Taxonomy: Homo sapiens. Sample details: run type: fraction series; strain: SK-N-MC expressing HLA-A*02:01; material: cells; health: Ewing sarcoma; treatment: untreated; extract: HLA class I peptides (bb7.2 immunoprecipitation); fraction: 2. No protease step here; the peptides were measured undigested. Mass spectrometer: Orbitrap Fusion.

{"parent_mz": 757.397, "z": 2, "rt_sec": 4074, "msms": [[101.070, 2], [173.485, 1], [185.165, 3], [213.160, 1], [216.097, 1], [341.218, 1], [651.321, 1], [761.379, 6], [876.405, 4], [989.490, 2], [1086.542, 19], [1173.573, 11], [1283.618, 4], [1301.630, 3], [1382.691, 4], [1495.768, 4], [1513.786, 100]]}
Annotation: Q immonium = 101.070, a2 = 185.165, b2 = 213.160, b3 = 341.218, y12 2+ = 651.321, y7 = 761.379, y8 = 876.405, y9 = 989.490, y10 = 1086.542, y11 = 1173.573, y12-H2O = 1283.618, y12 = 1301.630, b13 = 1382.691, prec = 1513.786
Rank 1: VLQSPLDSAARDEL
Confidence in the match: near certain, 99%
Modified residues: none | Chemical formula: C64H108N18O24 | Monoisotopic mass: 1512.7784 Da | Intensity explained: 96% | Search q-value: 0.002 | Organism: Homo sapiens | Measured neutral mass: 1512.779 Da | Stretches of unproven order: V1-L2, S8-E13